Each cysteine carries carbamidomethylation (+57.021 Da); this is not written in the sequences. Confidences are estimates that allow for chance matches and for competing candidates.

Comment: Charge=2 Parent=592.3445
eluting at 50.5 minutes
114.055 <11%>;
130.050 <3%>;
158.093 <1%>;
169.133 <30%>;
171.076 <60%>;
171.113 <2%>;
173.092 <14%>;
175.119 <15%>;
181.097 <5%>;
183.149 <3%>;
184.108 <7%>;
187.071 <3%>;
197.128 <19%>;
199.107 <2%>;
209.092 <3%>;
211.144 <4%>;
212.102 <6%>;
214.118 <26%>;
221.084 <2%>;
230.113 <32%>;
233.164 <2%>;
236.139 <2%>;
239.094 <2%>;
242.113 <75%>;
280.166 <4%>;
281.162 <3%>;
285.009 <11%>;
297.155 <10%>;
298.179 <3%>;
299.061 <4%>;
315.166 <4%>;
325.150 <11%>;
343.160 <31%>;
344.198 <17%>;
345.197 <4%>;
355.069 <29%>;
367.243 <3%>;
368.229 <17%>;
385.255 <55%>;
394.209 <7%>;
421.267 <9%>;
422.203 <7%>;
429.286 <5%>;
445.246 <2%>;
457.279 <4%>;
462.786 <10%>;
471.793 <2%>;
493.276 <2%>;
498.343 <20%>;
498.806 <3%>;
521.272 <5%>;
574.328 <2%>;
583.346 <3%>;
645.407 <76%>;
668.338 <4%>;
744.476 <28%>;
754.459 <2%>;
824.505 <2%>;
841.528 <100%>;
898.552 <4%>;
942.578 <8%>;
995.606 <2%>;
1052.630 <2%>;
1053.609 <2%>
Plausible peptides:
- [+42.0106]-AGATPVFIPLR, 0.99
Modifications: acetylation on the N-terminus; Formula: C56H90N14O14; Error: -1.4 ppm; Share of listed intensity explained: 86%; Neutral mass: 1182.674 Da; Stretches of unproven order: P9-L10
Fragment annotation:
114.06,b1
158.09,y1-NH3
169.13,int PV-CO
171.08,b2
171.11,int TP-CO
173.09,int AT
175.12,y1
181.10,int TP-H2O
183.15,int IP-CO
197.13,int PV
199.11,int TP
211.14,int IP
212.10,int GAT-H2O
214.12,a3
230.11,int GAT
242.11,b3
315.17,a4
325.15,b4-H2O
343.16,b4
344.20,int PVF
367.24,y3-H2O
368.23,y3-NH3
385.26,y3
421.27,y7^2+
422.20,b5-H2O
445.25,int TPVF
457.28,int PVFI
462.79,y8-H2O^2+
471.79,y8^2+
498.34,y4
521.27,b6-H2O
645.41,y5
668.34,b7-H2O
744.48,y6
824.51,y7-NH3
841.53,y7
942.58,y8
995.61,y9-H2O
1052.63,y10-H2O
1053.61,y10-NH3

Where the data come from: Biological source: Homo sapiens. Which fragmentation method? HCD.